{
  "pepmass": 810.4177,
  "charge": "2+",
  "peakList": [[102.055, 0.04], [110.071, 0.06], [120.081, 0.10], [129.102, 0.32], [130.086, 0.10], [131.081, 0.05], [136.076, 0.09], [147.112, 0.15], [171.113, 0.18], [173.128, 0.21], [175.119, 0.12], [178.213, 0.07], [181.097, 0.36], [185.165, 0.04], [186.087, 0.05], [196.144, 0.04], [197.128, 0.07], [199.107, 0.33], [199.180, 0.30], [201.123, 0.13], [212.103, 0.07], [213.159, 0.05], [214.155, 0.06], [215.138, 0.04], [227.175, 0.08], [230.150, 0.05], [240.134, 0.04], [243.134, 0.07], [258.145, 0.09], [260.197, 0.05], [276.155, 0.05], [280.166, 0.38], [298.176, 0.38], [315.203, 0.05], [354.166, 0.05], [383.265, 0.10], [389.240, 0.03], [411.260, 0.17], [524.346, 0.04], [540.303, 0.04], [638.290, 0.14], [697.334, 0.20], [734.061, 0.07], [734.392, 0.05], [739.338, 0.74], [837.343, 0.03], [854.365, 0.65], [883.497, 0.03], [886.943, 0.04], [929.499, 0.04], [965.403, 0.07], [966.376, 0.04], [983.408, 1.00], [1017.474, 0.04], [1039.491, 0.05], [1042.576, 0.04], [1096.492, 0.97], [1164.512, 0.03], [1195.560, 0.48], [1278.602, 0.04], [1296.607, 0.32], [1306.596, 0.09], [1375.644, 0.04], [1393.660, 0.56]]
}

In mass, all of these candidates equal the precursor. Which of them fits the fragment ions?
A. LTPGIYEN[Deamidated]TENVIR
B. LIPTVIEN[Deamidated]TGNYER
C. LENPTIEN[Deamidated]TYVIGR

Final answer: B, LIPTVIEN[Deamidated]TGNYER. How many b and y ions does each candidate match? 2 for A, 12 for B and 2 for C.

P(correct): 0.99
Fragment ions:
983.41: y8
1096.49: y9
739.34: y6
854.37: y7
1393.66: y12
1195.56: y10
280.17: internal PTV-H2O
298.18: internal PTV
181.10: internal PT-H2O
199.11: internal PT
1296.61: y11
199.18: a2
173.13: internal TV-CO
697.33: y12(2+)
171.11: internal PT-CO
411.26: internal IPTV
638.29: y5
201.12: internal TV
175.12: y1
136.08: imm(Y)
227.18: b2
243.13: internal IE
965.40: y8-H2O
213.16: internal VI
185.17: internal VI-CO
102.06: imm(E)
215.14: internal IE-CO
1375.64: y12-H2O
1278.60: y11-H2O
540.30: internal PTVIE
966.38: y8-NH3
524.35: b5
837.34: y7-NH3